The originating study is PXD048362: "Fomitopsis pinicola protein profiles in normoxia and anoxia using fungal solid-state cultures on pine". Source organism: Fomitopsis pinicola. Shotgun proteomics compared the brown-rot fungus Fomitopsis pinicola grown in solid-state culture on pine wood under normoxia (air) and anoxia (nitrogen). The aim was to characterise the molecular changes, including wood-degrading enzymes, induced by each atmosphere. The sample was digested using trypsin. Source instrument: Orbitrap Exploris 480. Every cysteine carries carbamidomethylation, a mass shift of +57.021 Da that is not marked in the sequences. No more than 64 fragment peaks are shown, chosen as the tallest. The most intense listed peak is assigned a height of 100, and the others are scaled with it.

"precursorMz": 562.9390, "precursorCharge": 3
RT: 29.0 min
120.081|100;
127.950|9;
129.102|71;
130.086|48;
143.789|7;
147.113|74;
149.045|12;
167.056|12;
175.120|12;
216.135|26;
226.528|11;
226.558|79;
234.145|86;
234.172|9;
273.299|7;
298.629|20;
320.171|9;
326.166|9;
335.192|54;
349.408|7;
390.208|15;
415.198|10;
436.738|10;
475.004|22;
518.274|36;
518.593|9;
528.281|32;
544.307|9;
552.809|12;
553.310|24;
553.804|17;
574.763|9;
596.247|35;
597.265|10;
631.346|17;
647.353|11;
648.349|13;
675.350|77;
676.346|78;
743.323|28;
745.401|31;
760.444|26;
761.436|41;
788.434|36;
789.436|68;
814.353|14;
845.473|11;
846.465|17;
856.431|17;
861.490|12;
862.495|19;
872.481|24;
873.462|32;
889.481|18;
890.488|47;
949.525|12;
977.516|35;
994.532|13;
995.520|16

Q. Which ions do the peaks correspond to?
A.
175.120 → y1
390.208 → y3
518.274 → y4
631.346 → y5
745.401 → y6
873.462 → y7
320.171 → b2
596.247 → b4
298.629 → b4^2
743.323 → b5
814.353 → b6
856.431 → y7-NH3
120.081 → Imm-F

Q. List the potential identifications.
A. RYEM(ox)FAQNLQQSR, firm
Another precursor seems to contribute: REELFITSK [z=2] - y1 147.113, y2 234.145, y3 335.192, b4 528.281, b5 675.350, b6 788.434, b7 889.481